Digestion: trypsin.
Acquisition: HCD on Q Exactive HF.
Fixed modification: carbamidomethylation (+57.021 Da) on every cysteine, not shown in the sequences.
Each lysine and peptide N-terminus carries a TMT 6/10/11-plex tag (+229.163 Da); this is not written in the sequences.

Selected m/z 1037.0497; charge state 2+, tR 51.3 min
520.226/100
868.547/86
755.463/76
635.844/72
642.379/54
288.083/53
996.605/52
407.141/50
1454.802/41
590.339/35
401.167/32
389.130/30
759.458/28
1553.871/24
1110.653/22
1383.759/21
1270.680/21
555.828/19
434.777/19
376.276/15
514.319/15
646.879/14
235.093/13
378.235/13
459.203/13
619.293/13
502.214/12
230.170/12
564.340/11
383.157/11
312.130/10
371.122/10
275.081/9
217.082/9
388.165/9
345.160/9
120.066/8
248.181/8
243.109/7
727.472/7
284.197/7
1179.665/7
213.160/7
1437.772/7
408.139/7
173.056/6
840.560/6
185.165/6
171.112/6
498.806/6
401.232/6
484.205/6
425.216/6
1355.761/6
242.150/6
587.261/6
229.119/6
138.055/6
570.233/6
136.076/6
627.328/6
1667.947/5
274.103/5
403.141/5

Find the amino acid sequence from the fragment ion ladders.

The precursor m/z of 1037.0497 at charge 2+ translates to a neutral mass of 2072.085 Da.

y series, read from the C-terminus, starting from water plus a proton (19.018):
y1 120.066: +101.048 = T
y2 235.093: +115.027 = D
y4 407.141: +172.048 = possibly D + G
y5 520.226: +113.085 = L/I
y6 619.293: +99.067 = V
Mass difference, last y ion to MH+: 1453.80 = a stretch of undetermined residues

b fragments, read from the N-terminus, starting with one proton (1.007):
b2 401.232: +400.225 = possibly G + N, after taking off the terminal +229.16
b3 514.319: +113.087 = L/I
b4 642.379: +128.060 = Q
b5 755.463: +113.084 = L/I
b6 868.547: +113.084 = L/I
b7 996.605: +128.058 = Q
b8 1110.653: +114.048 = N
b9 1270.680: +160.027 = C(+57.02)
b10 1383.759: +113.079 = L/I
b11 1454.802: +71.043 = A
b12 1553.871: +99.069 = V

Reading, N- to C-terminus: <gap 400.225>LQLLQNCLAVL<gap 172.048>DT (unresolved stretches are given as masses). I and L are not distinguished.

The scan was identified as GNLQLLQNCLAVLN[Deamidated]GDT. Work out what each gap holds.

Gap 400.225 -> [TMT6plex]-GN (400.227)
Gap 172.048 -> N[Deamidated]G (172.048)
The peptide's calculated mass is 2072.077 Da.

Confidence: firm
Matched peaks: y5 520.226, b6 868.547, b5 755.463, b4 642.379, internal N[Deamidated]GD 288.083, b7 996.605, y4 407.141, b11 1454.802, internal LN[Deamidated]GD 401.167, y4-H2O 389.130, b12 1553.871, b8 1110.653, b10 1383.759, b9 1270.680, b3 514.319, y2 235.093, internal NCLA 459.203, y6 619.293, y5-H2O 502.214, whole tag 230.170, internal NC 275.081, y2-H2O 217.082, internal NCL 388.165, internal CLA 345.160, y1 120.066, internal QN 243.109, a5 727.472, internal LAV 284.197, internal VL 213.160, b11-NH3 1437.772, internal N[Deamidated]G 173.056, internal VL-CO 185.165, internal AV 171.112, b2 401.232, a10 1355.761, internal LQ 242.150, internal LN[Deamidated] 229.119, y3-H2O 274.103, internal QNC 403.141